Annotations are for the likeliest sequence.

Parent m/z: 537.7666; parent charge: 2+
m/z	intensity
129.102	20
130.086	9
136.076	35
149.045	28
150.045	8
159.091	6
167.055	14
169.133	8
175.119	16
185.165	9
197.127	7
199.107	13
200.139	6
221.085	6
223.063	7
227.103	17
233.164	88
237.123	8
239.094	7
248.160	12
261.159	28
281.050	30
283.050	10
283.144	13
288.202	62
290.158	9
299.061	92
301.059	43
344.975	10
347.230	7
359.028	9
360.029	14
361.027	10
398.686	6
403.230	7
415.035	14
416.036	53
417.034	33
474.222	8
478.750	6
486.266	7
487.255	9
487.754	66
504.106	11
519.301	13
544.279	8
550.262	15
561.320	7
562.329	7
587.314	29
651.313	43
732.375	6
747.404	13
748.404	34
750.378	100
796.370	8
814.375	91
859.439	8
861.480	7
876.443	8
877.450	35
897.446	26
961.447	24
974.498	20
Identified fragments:
175.119	y(1) +R
288.202	y(2) +I
403.230	y(3) +D
550.262	y(4) +M(ox)
651.313	y(5) +T
814.375	y(6) +Y
961.447	y(7) +F
261.159	b(2) +LF
486.266	y(4)-64
587.314	y(5)-64
750.378	y(6)-64
796.370	y(6)-18
398.686	y(6)-18^2+
897.446	y(7)-64
233.164	a(2)
136.076	imm(Y)
Proposed peptide: LFYTM(ox)DIR (high, 99%)
Chemical formula: C49H75N11O14S; Error: -2.7 ppm; Bond coverage: 7 of 7; Neutral mass: 1073.519 Da; Residues the ladder does not order: none
Likely co-fragmented peptide: VPEWVDTVK (2+, m/z 536.79): b(2) 197.127, y(3) 347.230, y(5) 561.320, y(6) 747.404, y(7) 876.443

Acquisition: The protease used was trypsin. Data were collected with HCD fragmentation on Orbitrap Fusion Lumos.